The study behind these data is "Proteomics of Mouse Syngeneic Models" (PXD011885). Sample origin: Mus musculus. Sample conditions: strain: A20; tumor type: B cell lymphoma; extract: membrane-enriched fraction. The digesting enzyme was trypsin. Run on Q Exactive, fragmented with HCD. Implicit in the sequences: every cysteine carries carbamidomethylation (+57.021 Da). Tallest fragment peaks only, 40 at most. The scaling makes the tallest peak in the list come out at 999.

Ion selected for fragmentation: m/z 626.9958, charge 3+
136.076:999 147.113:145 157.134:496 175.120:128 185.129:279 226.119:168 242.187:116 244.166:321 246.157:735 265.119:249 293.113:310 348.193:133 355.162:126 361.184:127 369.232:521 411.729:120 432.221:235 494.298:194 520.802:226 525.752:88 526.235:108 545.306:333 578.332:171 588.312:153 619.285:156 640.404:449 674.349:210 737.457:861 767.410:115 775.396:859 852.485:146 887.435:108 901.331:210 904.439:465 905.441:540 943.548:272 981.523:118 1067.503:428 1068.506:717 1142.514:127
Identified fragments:
147.113: y1 +K
244.166: y2 +P
640.404: y6
737.457: y7 +P
369.232: y7++
852.485: y8 +D
981.523: y9 +E
242.187: b2 +LK
767.410: b7
1142.514: b10 +MED
578.332: b5-H2O
355.162: int PQE
494.298: int PPVSL
Interpretation: LKPQENGMEDPPVSLPK (prob. 99%)
Elemental formula: C82H135N21O27S | Calculated monoisotopic mass: 1877.9557 Da | Precursor mass error: +5.2 ppm | Share of listed intensity explained: 28% | Backbone bonds with an ion: 8 of 16 | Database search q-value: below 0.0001 | Source protein: Nucleolar protein 56 (Nop56, Q9D6Z1) | Location: 484-500 | Species: Mus musculus | Neutral mass: 1877.966 Da | Residues whose order the peaks leave open: L1-K2, P3-G7, P12-L15
Probable second peptide in the scan: ALYETELADAR, charge 2, m/z 626.32; its peaks: y1 175.120, b2 185.129, y2 246.157, b3 348.193, y3 361.184, y4 432.221, y5 545.306, y6 674.349, y7 775.396, y8 904.439, y9 1067.503